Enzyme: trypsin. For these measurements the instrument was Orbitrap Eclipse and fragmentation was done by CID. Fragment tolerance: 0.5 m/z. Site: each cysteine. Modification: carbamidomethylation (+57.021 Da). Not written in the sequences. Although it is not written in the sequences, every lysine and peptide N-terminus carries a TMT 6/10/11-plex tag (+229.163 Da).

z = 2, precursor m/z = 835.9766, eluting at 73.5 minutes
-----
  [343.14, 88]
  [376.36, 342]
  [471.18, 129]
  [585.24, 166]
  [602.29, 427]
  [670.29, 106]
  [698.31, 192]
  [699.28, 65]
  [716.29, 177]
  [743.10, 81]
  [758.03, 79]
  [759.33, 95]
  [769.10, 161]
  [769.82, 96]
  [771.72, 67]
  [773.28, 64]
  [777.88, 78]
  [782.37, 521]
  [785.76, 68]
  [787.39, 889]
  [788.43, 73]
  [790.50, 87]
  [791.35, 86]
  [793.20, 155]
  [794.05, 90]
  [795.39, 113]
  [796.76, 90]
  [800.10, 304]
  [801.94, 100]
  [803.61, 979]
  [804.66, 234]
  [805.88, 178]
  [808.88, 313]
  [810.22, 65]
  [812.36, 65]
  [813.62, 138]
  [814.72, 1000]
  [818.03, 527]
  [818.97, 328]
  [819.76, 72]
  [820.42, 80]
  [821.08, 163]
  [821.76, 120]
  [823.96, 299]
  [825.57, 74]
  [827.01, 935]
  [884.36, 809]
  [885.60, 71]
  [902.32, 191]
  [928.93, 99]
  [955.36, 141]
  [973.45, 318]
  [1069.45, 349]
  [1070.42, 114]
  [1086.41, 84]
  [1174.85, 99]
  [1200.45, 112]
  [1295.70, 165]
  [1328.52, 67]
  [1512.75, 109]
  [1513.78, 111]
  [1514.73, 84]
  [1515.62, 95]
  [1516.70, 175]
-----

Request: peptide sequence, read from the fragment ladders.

Charge 2+ and m/z 835.9766 put the neutral mass of the precursor at 1669.939 Da.

The y series is read from the C-terminus and starts from water plus a proton (19.018):
y1 376.36: +357.34 = K(+229.16)
y3 602.29: +225.93 = a gap (could be E + P, or L/I + L/I, in either order)
y4 716.29: +114.00 = N
y5 787.39: +71.10 = A
y6 902.32: +114.93 = D
y7 973.45: +71.13 = A
y8 1086.41: +112.96 = L/I
y9 1200.45: +114.04 = N
y10 1328.52: +128.07 = Q
What is left from the last y ion to MH+: 342.43 = L/I with the terminal +229.16

Stepping through the b ions from the N-terminus, beginning from a proton (1.007):
b1 343.14: +342.13 = L/I with the terminal +229.16
b2 471.18: +128.04 = Q
b3 585.24: +114.06 = N
b4 698.31: +113.07 = L/I
b ion 884.36: +186.05 = a gap (could be W, or A + D, or E + G, or S + V, in either order)
b ion 1069.45: +185.09 = a gap (could be A + N, or G + Q, in either order)
b ion 1295.70: +226.25 = a gap (could be E + P, or L/I + L/I, in either order)
Step from the last b ion to MH+ less water: 357.24 = K(+229.16)

These steps get as far as LQNLADAN{226.25}K, leaving the gaps open. L is written for L/I.

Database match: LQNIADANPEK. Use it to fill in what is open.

Gap 226.25 -> PE (226.095)
Total: 1669.940 Da calculated, 1669.939 Da from the precursor.

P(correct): 0.99
Labelled peaks:
827.01	prec-18^2
787.39	y5
884.36	b6
602.29	y3
1069.45	b8
376.36	y1
973.45	y7
698.31	b4
902.32	y6
716.29	y4
585.24	b3
1295.70	b10
955.36	b7 or y7-18
471.18	b2
1070.42	b8 M+1
1200.45	y9
670.29	a4
343.14	b1
1086.41	y8
788.43	y5 M+1
1328.52	y10